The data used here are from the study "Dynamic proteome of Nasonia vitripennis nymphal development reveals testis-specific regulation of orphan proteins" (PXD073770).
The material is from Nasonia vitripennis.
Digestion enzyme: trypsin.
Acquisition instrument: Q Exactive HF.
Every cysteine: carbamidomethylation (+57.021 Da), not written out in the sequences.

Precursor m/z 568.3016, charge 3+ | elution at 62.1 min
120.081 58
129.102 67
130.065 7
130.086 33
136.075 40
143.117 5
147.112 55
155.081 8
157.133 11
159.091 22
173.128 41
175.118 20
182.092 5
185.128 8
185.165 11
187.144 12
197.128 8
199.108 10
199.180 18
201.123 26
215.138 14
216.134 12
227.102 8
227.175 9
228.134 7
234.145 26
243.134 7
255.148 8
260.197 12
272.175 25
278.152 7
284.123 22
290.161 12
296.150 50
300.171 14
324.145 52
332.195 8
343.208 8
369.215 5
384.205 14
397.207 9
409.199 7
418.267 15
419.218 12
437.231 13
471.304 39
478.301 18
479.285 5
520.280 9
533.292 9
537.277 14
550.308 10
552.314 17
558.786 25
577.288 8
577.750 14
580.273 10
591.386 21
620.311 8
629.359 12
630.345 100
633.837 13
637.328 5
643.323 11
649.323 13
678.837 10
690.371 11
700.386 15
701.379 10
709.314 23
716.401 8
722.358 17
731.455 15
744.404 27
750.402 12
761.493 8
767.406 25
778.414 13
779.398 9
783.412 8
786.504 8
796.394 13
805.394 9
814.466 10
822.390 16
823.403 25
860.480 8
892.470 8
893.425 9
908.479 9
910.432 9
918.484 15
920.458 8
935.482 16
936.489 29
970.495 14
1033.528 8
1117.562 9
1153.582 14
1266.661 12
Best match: HWLLGDTLHPDALSK (firm, 99%)
PTMs: none; Molecular formula: C78H119N21O22; Precursor mass error: -0.5 ppm; Intensity explained: 53%; Neutral mass: 1701.883 Da
Fragment annotation:
147.112 → y1
234.145 → y2
418.267 → y4
533.292 → y5
630.345 → y6
767.406 → y7
384.205 → y7^2
1153.582 → y11
577.288 → y11^2
1266.661 → y12
633.837 → y12^2
690.371 → y13^2
783.412 → y14^2
324.145 → b2
437.231 → b3
550.308 → b4
722.358 → b6
823.403 → b7
936.489 → b8
537.277 → b9^2
643.323 → b11^2
678.837 → b12^2
129.102 → y1-18
130.086 → y1-17
216.134 → y2-18
201.123 → y4-17^2
419.218 → b3-18
805.394 → b7-18
918.484 → b8-18
296.150 → a2
157.133 → internal-AL-28
185.128 → internal-AL
187.144 → internal-TL-28
197.128 → internal-TL-18
199.180 → internal-LL-28
215.138 → internal-TL
227.175 → internal-LL
272.175 → internal-WL-28
284.123 → internal-PDA
300.171 → internal-WL
397.207 → internal-PDAL
159.091 → imm(W)
Likely co-fragmented peptide: YKLATSENFEELMK, 3+, precursor 568.28. Ions: y2 278.152, y4 520.280, y5 649.323, y6 796.394, y7 910.432